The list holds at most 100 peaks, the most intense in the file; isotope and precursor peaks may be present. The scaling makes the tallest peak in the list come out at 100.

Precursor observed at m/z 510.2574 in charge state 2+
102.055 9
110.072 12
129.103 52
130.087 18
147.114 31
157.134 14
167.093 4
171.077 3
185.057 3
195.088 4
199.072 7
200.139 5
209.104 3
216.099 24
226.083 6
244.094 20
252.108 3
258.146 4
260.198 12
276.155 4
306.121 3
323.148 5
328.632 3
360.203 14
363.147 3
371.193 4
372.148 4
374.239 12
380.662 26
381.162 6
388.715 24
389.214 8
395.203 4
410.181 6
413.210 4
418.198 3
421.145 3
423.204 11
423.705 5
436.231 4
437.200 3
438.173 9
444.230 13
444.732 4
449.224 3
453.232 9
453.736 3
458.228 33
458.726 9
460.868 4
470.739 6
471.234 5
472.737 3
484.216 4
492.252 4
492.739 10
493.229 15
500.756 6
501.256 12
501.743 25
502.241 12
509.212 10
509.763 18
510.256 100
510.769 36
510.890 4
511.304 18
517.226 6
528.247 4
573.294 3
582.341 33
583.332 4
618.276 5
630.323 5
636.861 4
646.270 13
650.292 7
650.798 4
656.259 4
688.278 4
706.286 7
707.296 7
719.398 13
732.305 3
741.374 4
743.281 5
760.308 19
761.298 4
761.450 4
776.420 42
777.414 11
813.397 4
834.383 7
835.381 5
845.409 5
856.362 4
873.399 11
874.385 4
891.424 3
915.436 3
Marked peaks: 147.114 y1; 260.198 y2; 374.239 y3; 582.341 y5; 719.398 y6; 360.203 y6(2+); 776.420 y7; 388.715 y7(2+); 453.232 y8(2+); 244.094 b2; 438.173 b4; 646.270 b6; 760.308 b7; 380.662 b7(2+); 873.399 b8; 437.200 b8(2+); 129.103 y1-H2O; 130.087 y1-NH3; 444.230 y8-H2O(2+); 226.083 b2-H2O; 421.145 b4-NH3; 743.281 b7-NH3; 372.148 b7-NH3(2+); 216.099 a2; 410.181 a4; 618.276 a6; 845.409 a8; 501.256 precursor-H2O(2+); 501.743 precursor-NH3(2+); 510.256 precursor(2+); 167.093 int GH-CO; 195.088 int GH; 209.104 int HA; 252.108 int HN; 323.148 int AHN; 436.231 int AHNI; 102.055 imm E; 110.072 imm H; 381.162 b7(2+) iso1; 389.214 y7(2+) iso1; 444.732 y8-H2O(2+) iso1; 453.736 y8(2+) iso1; 502.241 precursor-NH3(2+) iso1
Ranked matches:
1. NEGHAHNIK, almost certain
PTMs: none; Formula: C42H66N16O14; Precursor mass error: +5.7 ppm; Intensity explained: 63%; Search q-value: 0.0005; Protein's organism: Acididesulfobacillus acetoxydans; Cleavage: one end was not made by the enzyme

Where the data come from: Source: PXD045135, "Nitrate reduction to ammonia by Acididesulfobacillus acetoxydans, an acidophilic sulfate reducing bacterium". The sample analysed here came from Acididesulfobacillus acetoxydans. The peptides result from digestion with trypsin. Acquisition: HCD on Orbitrap Exploris 480.